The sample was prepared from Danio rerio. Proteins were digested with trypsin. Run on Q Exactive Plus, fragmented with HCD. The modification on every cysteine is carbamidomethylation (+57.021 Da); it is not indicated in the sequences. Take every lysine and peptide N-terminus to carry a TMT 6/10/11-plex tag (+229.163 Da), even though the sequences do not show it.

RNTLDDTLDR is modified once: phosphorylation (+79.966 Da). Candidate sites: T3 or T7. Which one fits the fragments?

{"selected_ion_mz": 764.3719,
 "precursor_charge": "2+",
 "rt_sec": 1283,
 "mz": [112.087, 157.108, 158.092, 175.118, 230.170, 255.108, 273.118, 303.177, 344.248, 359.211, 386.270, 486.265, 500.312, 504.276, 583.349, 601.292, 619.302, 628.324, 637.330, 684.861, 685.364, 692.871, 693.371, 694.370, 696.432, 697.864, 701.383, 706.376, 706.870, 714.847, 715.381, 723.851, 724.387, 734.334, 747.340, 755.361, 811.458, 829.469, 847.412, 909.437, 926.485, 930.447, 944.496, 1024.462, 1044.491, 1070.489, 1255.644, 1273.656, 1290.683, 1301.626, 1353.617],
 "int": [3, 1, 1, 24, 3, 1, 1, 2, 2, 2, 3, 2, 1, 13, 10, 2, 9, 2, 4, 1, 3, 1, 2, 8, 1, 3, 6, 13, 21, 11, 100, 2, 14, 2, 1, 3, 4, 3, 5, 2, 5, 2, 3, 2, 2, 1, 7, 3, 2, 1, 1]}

T3 fits y4+ at 504.276, y5+ at 619.302 and y7+ at 847.412; the alternative, T7, fails to. T3 is the modified position, so the peptide reads RNT(+79.97)LDDTLDR.

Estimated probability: 0.99
Peak annotations: immonium R-NH3 112.087, y1-H2O+ 157.108, y1-NH3+ 158.092, y1+ 175.118, cleaved tag 230.170, y2-NH3+ 273.118, b1+ 386.270, y4-H2O+ 486.265, b2+ 500.312, y4+ 504.276, b3-H3PO4+ 583.349, y5-H2O+ 601.292, y5+ 619.302, b9-H3PO4++ 628.324, b4-H3PO4+ 696.432, p-H3PO4++ 715.381, y6+ 734.334, p-H2O++ 755.361, b5-H3PO4+ 811.458, y7+ 847.412, b5+ 909.437, b6-H3PO4+ 926.485, y8-H3PO4+ 930.447, b6+ 1024.462, y9-H3PO4+ 1044.491, b9-H3PO4+ 1255.644, b9+ 1353.617